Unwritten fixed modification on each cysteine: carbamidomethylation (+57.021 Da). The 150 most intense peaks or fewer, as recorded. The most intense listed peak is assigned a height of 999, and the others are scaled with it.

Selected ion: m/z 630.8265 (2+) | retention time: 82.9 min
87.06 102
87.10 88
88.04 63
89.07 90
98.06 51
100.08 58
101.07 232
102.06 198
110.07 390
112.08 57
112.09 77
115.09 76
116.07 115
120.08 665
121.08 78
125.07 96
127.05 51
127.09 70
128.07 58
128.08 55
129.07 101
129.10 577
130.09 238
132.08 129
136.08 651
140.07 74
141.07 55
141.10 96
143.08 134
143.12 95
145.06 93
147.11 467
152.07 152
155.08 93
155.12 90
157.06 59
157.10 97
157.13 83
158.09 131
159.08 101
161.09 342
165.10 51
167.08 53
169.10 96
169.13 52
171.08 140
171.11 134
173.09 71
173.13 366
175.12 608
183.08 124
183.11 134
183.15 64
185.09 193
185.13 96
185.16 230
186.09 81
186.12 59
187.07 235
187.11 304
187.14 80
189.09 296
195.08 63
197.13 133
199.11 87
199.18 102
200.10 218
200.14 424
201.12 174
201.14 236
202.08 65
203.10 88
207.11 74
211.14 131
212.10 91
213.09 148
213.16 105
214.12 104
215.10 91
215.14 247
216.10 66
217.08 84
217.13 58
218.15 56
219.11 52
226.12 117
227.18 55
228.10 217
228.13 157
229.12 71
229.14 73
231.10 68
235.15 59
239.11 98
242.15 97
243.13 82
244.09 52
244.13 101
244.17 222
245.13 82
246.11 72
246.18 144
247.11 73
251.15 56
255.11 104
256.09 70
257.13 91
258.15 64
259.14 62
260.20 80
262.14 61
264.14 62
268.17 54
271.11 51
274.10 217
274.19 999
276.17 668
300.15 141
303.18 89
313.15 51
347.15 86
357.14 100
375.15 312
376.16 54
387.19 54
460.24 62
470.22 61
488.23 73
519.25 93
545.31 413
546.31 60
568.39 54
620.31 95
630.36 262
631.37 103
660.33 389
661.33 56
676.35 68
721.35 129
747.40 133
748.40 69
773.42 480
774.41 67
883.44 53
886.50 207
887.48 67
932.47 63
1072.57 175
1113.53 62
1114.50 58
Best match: TSGEIIDGVDVR - very high, 99%
Elemental formula: C52H89N15O21
Error: +2.1 ppm
Bond coverage: 8 of 11
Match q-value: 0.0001
Taxon: Caenorhabditis elegans
Neutral mass: 1259.638 Da
Order taken from the database: T1-S2, G8-D10
Annotated peaks: 88.04 imm(D) | 102.06 imm(E) | 112.09 imm(R-NH3) | 158.09 y1-NH3 | 161.09 a2 | 171.08 b2-H2O | 175.12 y1 | 189.09 b2 | 228.10 b3-H2O | 246.11 b3 | 256.09 int(SGE-H2O) | 274.10 int(SGE) | 274.19 y2 | 300.15 int(GEI) | 347.15 a4 | 357.14 b4-H2O | 375.15 b4 | 376.16 b4 13C | 460.24 a5 | 470.22 b5-H2O | 488.23 b5 | 545.31 y5 | 546.31 y5 13C | 660.33 y6 | 773.42 y7 | 774.41 y7 13C | 886.50 y8 | 1072.57 y10

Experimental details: Species in the dataset: Caenorhabditis elegans and Homo sapiens. The sample was digested using trypsin. Setup: Q Exactive HF, HCD.